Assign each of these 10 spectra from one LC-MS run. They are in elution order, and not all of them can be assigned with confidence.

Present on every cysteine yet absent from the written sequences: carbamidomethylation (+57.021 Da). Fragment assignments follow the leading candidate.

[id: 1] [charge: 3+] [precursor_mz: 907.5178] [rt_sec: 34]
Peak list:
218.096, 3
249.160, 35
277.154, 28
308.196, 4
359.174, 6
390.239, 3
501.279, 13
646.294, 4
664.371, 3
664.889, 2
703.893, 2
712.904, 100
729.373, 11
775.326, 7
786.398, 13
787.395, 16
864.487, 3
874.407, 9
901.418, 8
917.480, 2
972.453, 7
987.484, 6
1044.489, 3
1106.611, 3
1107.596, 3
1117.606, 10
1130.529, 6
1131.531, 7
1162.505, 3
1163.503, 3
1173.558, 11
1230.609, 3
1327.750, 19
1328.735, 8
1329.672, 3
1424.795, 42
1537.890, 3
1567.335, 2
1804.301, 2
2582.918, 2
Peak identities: nothing assigned
Plausible peptides: no peptide assigned
Observed mass: 2719.532 Da

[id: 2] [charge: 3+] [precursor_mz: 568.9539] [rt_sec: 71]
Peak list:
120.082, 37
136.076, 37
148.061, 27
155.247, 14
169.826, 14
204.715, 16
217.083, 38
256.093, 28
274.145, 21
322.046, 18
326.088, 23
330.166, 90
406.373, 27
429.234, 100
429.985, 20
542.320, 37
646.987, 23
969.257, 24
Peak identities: 148.061 y1, 217.083 b2, 330.166 b3, 429.234 b4, 542.320 b5
Plausible peptides:
  TDIVIQSMANILSGNE	90%
Modifications: none | Calculated mass: 1703.8400 Da | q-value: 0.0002 | Observed mass: 1703.840 Da

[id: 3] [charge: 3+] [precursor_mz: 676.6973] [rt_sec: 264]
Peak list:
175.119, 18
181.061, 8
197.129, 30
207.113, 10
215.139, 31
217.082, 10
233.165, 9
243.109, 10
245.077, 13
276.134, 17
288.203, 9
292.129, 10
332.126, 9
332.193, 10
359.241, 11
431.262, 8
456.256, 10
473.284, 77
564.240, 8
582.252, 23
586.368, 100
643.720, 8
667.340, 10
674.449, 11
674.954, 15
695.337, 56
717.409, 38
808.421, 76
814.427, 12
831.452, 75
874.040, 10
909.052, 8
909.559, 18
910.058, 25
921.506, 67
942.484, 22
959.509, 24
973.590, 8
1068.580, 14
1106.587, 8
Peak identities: nothing assigned
Plausible peptides: no peptide assigned
Observed mass: 2027.070 Da

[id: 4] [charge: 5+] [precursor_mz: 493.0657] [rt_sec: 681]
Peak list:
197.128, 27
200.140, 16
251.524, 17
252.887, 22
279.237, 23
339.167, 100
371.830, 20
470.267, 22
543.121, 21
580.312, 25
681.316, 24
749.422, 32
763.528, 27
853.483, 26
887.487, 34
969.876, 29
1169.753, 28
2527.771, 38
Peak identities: 197.128 b2, 580.312 y16(3+)
Plausible peptides:
  VPLNEVANNHAEKSGEDLLKGVK	30%
Observed mass: 2460.292 Da

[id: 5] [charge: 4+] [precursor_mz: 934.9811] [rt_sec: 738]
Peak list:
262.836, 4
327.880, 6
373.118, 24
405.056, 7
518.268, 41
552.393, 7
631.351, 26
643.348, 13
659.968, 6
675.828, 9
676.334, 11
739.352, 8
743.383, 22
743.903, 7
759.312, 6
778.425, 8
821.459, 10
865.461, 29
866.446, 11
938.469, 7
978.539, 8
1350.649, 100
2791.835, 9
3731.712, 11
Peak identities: 373.118 internal PCD, 518.268 y5, 631.351 y6, 643.348 b12(2+), 675.828 y12(2+), 676.334 y12(2+) iso1, 743.383 b14(2+), 778.425 y7, 865.461 y8, 978.539 y9, 1350.649 y12
Plausible peptides:
  APALRPTQTSYVAEIGSGVEVFLPCDLSFLGQASR	60%
Observed mass: 3735.895 Da

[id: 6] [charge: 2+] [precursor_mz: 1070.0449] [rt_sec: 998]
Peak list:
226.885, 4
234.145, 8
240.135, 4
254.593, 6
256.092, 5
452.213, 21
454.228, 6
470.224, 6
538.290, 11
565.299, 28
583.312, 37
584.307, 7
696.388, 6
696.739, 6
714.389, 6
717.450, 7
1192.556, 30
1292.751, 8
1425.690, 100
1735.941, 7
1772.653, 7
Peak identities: nothing assigned
Plausible peptides: unassigned
Observed mass: 2138.075 Da

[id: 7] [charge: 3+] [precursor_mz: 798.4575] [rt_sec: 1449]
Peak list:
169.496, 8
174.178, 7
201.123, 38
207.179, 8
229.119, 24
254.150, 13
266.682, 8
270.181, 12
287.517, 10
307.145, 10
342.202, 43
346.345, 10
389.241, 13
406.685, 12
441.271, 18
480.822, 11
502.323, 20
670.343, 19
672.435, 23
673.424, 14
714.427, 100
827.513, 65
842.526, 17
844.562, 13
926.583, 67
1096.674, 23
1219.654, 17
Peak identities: 201.123 b2, 827.513 y8, 1219.654 b11
Plausible peptides:
  SLLTGLNYFIPSLFGTPKLSPK	35%
Observed mass: 2392.351 Da

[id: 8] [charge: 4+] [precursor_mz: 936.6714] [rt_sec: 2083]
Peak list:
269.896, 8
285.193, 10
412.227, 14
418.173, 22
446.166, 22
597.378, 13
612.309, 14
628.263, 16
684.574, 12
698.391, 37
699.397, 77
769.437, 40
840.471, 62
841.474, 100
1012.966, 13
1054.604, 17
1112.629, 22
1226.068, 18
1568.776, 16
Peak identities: nothing assigned
Plausible peptides: unassigned
Observed mass: 3742.656 Da

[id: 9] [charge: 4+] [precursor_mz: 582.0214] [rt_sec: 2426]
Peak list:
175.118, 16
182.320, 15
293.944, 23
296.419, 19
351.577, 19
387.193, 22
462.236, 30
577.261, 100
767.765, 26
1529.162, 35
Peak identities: 175.118 y1, 387.193 y7-18(2+), 462.236 y4, 577.261 y5
Plausible peptides:
  PHIQSSHSNHFDFTIDTADR	60%
Observed mass: 2324.056 Da

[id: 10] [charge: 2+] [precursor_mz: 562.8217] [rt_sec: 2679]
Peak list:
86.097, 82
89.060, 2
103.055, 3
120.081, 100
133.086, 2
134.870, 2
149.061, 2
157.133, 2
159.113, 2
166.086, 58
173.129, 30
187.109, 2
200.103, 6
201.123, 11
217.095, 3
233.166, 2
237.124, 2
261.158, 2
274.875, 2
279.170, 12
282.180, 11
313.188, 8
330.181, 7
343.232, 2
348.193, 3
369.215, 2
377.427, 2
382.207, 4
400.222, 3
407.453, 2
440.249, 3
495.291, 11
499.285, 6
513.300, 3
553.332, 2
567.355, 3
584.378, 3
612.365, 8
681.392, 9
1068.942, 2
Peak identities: 86.097 imm. L/I, 120.081 imm. F, 159.113 a2, 166.086 y1, 173.129 internal SL-28, 187.109 b2, 200.103 internal AQ, 201.123 internal SL, 261.158 y2-18, 279.170 y2, 282.180 b3-18, 313.188 internal LAQ, 348.193 y3-18, 400.222 internal SLAQ, 499.285 b5, 584.378 a6, 612.365 b6
Plausible peptides:
  VSLAQLFSIF	99%
Modifications: none | Calculated mass: 1123.6277 Da | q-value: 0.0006 | Observed mass: 1123.629 Da

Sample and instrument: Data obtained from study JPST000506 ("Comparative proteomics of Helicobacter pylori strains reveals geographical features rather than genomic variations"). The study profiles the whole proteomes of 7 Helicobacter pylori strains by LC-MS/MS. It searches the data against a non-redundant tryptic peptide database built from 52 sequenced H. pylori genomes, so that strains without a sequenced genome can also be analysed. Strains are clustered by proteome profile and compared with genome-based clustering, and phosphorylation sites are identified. Sample conditions: organism: Helicobacter pylori. Digest: trypsin.